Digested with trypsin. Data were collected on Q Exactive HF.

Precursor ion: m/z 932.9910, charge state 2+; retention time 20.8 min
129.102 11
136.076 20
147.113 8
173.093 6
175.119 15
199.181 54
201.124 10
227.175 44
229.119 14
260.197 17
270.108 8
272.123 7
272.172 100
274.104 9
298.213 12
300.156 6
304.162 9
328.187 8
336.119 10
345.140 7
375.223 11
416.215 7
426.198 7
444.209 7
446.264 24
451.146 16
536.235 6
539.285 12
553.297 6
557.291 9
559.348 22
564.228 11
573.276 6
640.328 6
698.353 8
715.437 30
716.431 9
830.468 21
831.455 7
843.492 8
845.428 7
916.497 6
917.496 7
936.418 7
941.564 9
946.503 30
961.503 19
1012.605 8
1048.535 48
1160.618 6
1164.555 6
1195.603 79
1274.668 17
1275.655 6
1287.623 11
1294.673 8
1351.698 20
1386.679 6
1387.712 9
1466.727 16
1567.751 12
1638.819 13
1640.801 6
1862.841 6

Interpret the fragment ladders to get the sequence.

Precursor m/z 932.9910, charge 2+, neutral mass 1863.967 Da.

y series, read from the C-terminus, starting from water plus a proton (19.018):
y1 147.113: +128.095 = K
y2 260.197: +113.084 = L/I
y3 375.223: +115.026 = D
y4 446.264: +71.041 = A
y5 559.348: +113.084 = L/I
y? 715.437: +156.089 = possibly R, or G + V (order not shown)
y? 830.468: +115.031 = D
y? 961.503: +131.035 = M
y? 1048.535: +87.032 = S
y? 1195.603: +147.068 = F
y? 1294.673: +99.070 = V
y? 1351.698: +57.025 = G
y? 1466.727: +115.029 = D
y? 1638.819: +172.092 = possibly A + T (order not shown)
Final y -> MH+: 226.16 = maybe L/I + L/I

Here is the b series, read from the N-terminus and starting from a proton (1.007):
b2 227.175: +226.168 = maybe L/I + L/I
b3 298.213: +71.038 = A

Given the precursor mass, the b ion at 298.213 and the y ion at 1466.727 break bonds that are 101.04 apart: T

The steps fix {226.168}ATDGVFSMD{156.089}LADLK, where a mass stands for residues that they leave open. L stands for leucine or isoleucine, which have the same mass.

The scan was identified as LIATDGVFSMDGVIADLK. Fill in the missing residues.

The gap of 226.168 is LI, calculated 226.168.
The gap of 156.089 is GV, calculated 156.090.
The whole peptide comes to 1863.965 Da, against 1863.967 measured.

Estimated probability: 0.99
Annotated peaks:
129.102,y1-18
147.113,y1
173.093,int AT
199.181,a2
201.124,int DL-28
227.175,b2
229.119,int DL
260.197,y2
272.123,int DGV
274.104,int TDG
298.213,b3
300.156,int IAD
345.140,int ATDG
375.223,y3
446.264,y4
553.297,b6-18
559.348,y5
715.437,y7
830.468,y8
961.503,y9
1048.535,y10
1195.603,y11
1294.673,y12
1351.698,y13
1466.727,y14
1567.751,y15
1638.819,y16